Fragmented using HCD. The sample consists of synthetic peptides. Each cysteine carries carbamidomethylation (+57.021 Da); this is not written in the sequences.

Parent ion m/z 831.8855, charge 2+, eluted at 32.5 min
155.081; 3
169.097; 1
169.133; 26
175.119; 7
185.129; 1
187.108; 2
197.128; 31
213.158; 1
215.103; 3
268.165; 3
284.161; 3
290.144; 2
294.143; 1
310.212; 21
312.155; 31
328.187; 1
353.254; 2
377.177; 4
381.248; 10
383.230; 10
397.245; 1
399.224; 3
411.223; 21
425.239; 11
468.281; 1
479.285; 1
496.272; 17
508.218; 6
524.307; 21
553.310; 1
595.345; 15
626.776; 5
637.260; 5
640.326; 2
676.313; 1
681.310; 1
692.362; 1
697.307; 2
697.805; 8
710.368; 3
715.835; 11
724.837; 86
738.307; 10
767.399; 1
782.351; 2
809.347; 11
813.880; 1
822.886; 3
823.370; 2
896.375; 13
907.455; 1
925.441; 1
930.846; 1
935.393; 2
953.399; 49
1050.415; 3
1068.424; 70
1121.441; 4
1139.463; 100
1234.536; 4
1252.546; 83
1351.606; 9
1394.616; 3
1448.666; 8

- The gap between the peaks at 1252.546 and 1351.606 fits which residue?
  Spacing 99.060 -> valine (V), residue mass 99.068.

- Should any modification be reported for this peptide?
  No reportable modification.

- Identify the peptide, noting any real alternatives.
  VDPVLADGSATEMSDR [high]

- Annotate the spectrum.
  169.133 is int(PV-CO); 175.119 is y1; 185.129 is int(LA); 187.108 is a2; 197.128 is int(PV); 213.158 is int(VL); 215.103 is b2; 284.161 is a3; 290.144 is y2; 294.143 is b3-H2O; 310.212 is int(PVL); 312.155 is b3; 377.177 is y3; 381.248 is int(PVLA); 383.230 is a4; 399.224 is int(VLAD); 411.223 is b4; 425.239 is int(DPVL); 496.272 is int(PVLAD); 508.218 is y4; 524.307 is b5; 595.345 is b6; 626.776 is y12++; 637.260 is y5; 676.313 is y13++; 692.362 is b7-H2O; 710.368 is b7; 715.835 is y14-H2O++; 724.837 is y14++; 738.307 is y6; 767.399 is b8; 782.351 is y15++; 809.347 is y7; 822.886 is p-H2O++; 823.370 is p-NH3++; 896.375 is y8; 907.455 is b10-H2O; 935.393 is y9-H2O; 953.399 is y9; 1050.415 is y10-H2O; 1068.424 is y10; 1121.441 is y11-H2O; 1139.463 is y11; 1234.536 is y12-H2O; 1252.546 is y12; 1351.606 is y13; 1448.666 is y14

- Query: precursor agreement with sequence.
  By calculation the m/z is 831.8856, which means an error of -0.1 ppm.

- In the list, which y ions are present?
  y1, y2, y3, y4, y5, y6, y7, y8, y9, y10, y11, y12, y13, y14 and y15.

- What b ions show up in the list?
  b2, b3, b4, b5, b6, b7 and b8.

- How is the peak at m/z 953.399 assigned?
  For m/z 953.399, the assignment is y9: the last 9 residues (GSATEMSDR), charge 1+.